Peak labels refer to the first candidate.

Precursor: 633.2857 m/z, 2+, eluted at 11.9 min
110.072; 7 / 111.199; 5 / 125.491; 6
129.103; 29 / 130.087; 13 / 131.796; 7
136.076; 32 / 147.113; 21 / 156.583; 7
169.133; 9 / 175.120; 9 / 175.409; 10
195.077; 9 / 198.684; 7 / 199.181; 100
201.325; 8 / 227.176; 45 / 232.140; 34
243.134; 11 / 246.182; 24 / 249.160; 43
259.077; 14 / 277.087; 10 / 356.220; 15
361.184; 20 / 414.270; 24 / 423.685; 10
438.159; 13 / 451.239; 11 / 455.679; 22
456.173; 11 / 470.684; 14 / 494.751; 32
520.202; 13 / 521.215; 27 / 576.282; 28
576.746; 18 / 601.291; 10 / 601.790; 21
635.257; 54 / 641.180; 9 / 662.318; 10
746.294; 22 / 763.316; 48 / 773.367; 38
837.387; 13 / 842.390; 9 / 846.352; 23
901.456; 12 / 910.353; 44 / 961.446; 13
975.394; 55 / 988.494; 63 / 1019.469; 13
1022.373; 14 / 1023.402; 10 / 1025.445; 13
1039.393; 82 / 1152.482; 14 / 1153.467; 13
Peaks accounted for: 175.12 is y1 +R, 232.14 is y2 +G, 361.18 is y3 +E, 521.22 is y4 +C[+57.0215], 635.26 is y5 +N, 763.32 is y6 +Q, 910.35 is y7 +M[+15.9949], 455.68 is y7²⁺, 1039.39 is y8 +E, 520.20 is y8²⁺, 1152.48 is y9 +L, 576.75 is y9²⁺, 227.18 is b2 +IL, 356.22 is b3 +E, 746.29 is y6-NH3, 846.35 is y7-CH4SO, 975.39 is y8-CH4SO, 1022.37 is y8-NH3, 199.18 is a2, 243.13 is internal-LE, 259.08 is internal-EM[+15.9949]-H2O, 277.09 is internal-EM[+15.9949]
Candidate sequences:
* ILEM[+15.9949]QNC[+57.0215]EGR (confidence 0.99)
Modified residues: oxidation on M4 and carbamidomethylation on C7 | Theoretical neutral mass: 1264.5540 Da | Matched intensity: 53% | Protein: Inositol polyphosphate 5-phosphatase K (INPP5K, Q9BT40) | Stretches of unproven order: none

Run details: Sample species: Homo sapiens. Recorded for this sample: strain: RPMI8226; material: myeloma cell line immunoprecipitate; genotype: transfected with HA-EZH2 plasmid; treatment: anti-HA immunoprecipitation (bait HA-EZH2); extract: anti-HA immunoprecipitate, SDS-PAGE gel band, trypsin digest. Digestion was done with trypsin. Mass spectrometer LTQ Orbitrap, fragmentation HCD.